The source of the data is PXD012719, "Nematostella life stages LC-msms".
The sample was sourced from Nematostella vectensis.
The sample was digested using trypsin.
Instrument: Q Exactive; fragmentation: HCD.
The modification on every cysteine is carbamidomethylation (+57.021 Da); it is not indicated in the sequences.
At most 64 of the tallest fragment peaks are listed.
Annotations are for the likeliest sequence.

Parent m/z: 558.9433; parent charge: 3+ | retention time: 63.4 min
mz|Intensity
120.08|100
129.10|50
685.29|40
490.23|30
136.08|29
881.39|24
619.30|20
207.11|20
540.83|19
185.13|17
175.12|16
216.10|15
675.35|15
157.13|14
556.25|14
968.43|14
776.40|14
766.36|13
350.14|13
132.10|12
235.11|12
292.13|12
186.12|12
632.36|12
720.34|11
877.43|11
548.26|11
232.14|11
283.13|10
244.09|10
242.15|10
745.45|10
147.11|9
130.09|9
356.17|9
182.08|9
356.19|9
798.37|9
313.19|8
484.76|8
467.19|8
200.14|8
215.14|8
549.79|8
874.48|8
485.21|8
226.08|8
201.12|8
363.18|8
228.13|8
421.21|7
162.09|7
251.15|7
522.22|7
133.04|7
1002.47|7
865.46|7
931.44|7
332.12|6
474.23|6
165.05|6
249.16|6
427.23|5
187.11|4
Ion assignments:
y1 +L: 132.10
y2 +C: 292.13
y4 +PT: 490.23
y6 +GK: 675.35
y7 +T: 776.40
y8 +T: 877.43
b3 +AFH: 356.17
b4 +E: 485.21
b5 +A: 556.25
b6 +E: 685.29
b7 +I: 798.37
y13-NH3++: 720.34
HEAE internal: 467.19
imm(F): 120.08
imm(C(cam)): 133.04
Candidates:
1) AFHEAEITTGKPTCL | 99%
Formula: C73H115N19O24S; Precursor mass error: -0.1 ppm; Matched intensity: 35%; Cleavages seen: 10 of 14; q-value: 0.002; Source protein: transketolase (NEMVEDRAFT_v1g87200, A7RMW9); Location: 227-241; Protein's organism: Nematostella vectensis; Residues the ladder does not order: A1-H3, G10-K11, P12-T13